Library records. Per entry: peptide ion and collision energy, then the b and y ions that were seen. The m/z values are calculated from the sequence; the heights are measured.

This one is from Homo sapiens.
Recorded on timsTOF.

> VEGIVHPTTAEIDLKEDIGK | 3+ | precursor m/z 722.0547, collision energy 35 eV
229.12 30 b2+
286.14 63 b3+
317.22 28 y3+
399.22 65 b4+
401.74 68 y7++
432.25 25 y4+
459.25 48 y8++
467.75 39 b9++
498.29 32 b5+
515.79 33 y9++
561.29 22 y5+
567.79 20 b11++
580.31 33 y10++
615.83 47 y11++
635.35 20 b6+
666.36 23 y12++
681.85 32 b13++
689.38 41 y6+
716.88 13 y13++
732.40 8 b7+
738.39 54 b14++
765.41 51 y14++
802.47 78 y7+
833.45 30 b8+
833.94 100 y15++
866.96 4 b16++
883.47 62 y16++
917.49 33 y8+
924.47 65 b17++
934.50 34 b9+
968.52 100 y18++
981.01 30 b18++
1005.54 62 b10+
1009.53 43 b19++
1030.58 5 y9+
1033.04 43 y19++
1134.58 14 b11+
1159.62 20 y10+
1230.66 32 y11+
1247.66 15 b12+
1362.69 20 b13+
1432.75 31 y13+
1475.77 4 b14+

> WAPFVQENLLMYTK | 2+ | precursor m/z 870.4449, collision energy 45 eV
258.12 100 b2+
411.22 72 y3+
542.26 92 y4+
601.31 29 b5+
655.35 76 y5+
882.48 49 y7+
1139.58 90 y9+
1238.64 25 y10+
1482.77 49 y12+

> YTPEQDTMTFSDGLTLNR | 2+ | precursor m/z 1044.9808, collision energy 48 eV
402.25 84 y3+
503.29 56 y4+
616.38 100 y5+
673.40 49 y6+
1022.53 8 y9+
1123.57 44 y10+
1301.54 41 b11+

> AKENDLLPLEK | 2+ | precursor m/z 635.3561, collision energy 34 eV
276.16 30 y2+
329.18 30 b3+
389.24 27 y3+
443.22 21 b4+
486.29 100 y4+
558.25 25 b5+
599.38 24 y5+
671.34 18 b6+
712.46 15 y6+
784.42 39 b7+
827.49 17 y7+
881.47 15 b8+
941.53 25 y8+
994.56 19 b9+
1070.57 16 y9+
1123.60 8 b10+

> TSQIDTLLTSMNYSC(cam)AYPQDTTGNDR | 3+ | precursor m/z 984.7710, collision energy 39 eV
404.19 44 y3+
461.21 43 y4+
502.23 100 y9++
545.26 15 b5+
562.26 24 y5+
583.76 67 y10++
646.30 29 b6+
663.31 36 y6+
759.39 64 b7+
778.33 45 y7+
872.47 73 b8+
946.88 61 y16++
973.52 20 b9+
990.40 93 y17++
1003.44 95 y9+
1097.46 62 y19++
1191.59 53 b11+
1468.70 32 b13+

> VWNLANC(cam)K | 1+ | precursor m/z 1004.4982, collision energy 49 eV
421.19 100 y3+
492.22 66 y4+
605.31 66 y5+
719.35 54 y6+
905.43 53 y7+

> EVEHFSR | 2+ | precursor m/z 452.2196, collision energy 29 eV
262.15 36 y2+
409.22 82 y3+
495.22 69 b4+
546.28 100 y4+
675.32 88 y5+
774.39 60 y6+

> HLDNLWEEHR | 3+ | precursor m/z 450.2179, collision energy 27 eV
251.15 45 b2+
312.18 100 y2+
366.18 31 b3+
378.67 52 y5++
441.22 30 y3+
480.22 33 b4+
570.26 33 y4+
593.30 84 b5+
756.34 70 y5+
869.43 21 y6+

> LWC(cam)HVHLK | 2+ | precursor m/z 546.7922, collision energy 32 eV
260.20 42 y2+
300.17 22 b2+
397.26 25 y3+
460.20 48 b3+
496.32 33 y4+
633.38 100 y5+
696.33 25 b5+
793.41 54 y6+
833.39 28 b6+
979.49 19 y7+

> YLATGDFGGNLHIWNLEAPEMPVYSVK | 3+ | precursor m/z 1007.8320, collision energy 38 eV
449.24 45 b4+
496.28 83 y4+
525.27 47 y9++
621.29 19 b6+
692.40 42 y6+
773.38 14 b14++
823.44 45 y7+
830.40 58 b15++
831.91 48 y14++
951.46 41 b17++
952.48 100 y8+
986.98 25 b18++
1049.53 45 y9+
1120.57 67 y10+
1165.55 52 b21++
1337.65 42 y24++
1359.67 26 b13+
1373.17 50 y25++

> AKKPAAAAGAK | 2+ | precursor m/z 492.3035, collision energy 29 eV
346.21 35 y4+
417.25 35 y5+
488.28 43 y6+
559.32 23 y7+
567.36 26 b6+
656.37 100 y8+
766.46 20 b9+
784.47 27 y9+
837.49 18 b10+

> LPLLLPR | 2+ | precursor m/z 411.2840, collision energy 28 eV
385.26 41 y3+
437.31 44 b4+
498.34 51 y4+
611.42 100 y5+
708.48 44 y6+

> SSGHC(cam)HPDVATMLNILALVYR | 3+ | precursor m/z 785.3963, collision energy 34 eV
369.15 48 b4+
439.66 76 b8++
489.20 77 b9++
524.72 59 b10++
529.18 43 b5+
537.84 100 y9++
550.33 54 y4+
575.24 88 b11++
603.36 89 y10++
621.37 53 y5+
640.76 77 b12++
666.24 53 b6+
734.46 81 y6+
754.32 88 b14++
810.87 62 b15++
847.54 48 y7+
867.41 88 b16++
878.32 21 b8+
902.93 52 b17++
961.58 42 y8+
1048.43 55 b10+
1149.47 65 b11+
1205.71 65 y10+